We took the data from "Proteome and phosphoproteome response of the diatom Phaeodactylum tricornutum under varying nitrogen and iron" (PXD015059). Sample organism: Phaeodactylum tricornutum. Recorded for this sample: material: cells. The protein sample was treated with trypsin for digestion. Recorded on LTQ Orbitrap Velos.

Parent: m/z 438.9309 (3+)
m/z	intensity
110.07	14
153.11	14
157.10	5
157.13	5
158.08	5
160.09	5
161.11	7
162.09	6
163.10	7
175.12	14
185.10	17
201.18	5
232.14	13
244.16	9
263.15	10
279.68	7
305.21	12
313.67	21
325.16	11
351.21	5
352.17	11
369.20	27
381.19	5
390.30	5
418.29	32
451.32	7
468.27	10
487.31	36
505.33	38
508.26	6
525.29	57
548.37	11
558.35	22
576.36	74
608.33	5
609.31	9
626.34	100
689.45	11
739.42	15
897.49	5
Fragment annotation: y1 +R = 175.12; y2 +G = 232.14; y3 +H = 369.20; y3^2+ = 185.10; y4 +V = 468.27; y5 +G = 525.29; y5^2+ = 263.15; y6 +T = 626.34; y6^2+ = 313.67; y7 +I = 739.42; y9 +SA = 897.49; b1 +(itraq8)-L = 418.29; b2 +S = 505.33; b3 +A = 576.36; b4 +I = 689.45; y3-NH3 = 352.17; y5-NH3 = 508.26; y6-H2O = 608.33; y6-NH3 = 609.31; b2-H2O = 487.31; b3-H2O = 558.35; a1 = 390.30; a3 = 548.37; GV internal = 157.10; H immonium = 110.07
Match: (itraq8)-LSAITGVHGR
Match confidence: 99%
PTMs: an iTRAQ 8-plex tag on the N-terminus; Formula: C50[13C]7H99N18[15N]O16; Theoretical neutral mass: 1313.7722 Da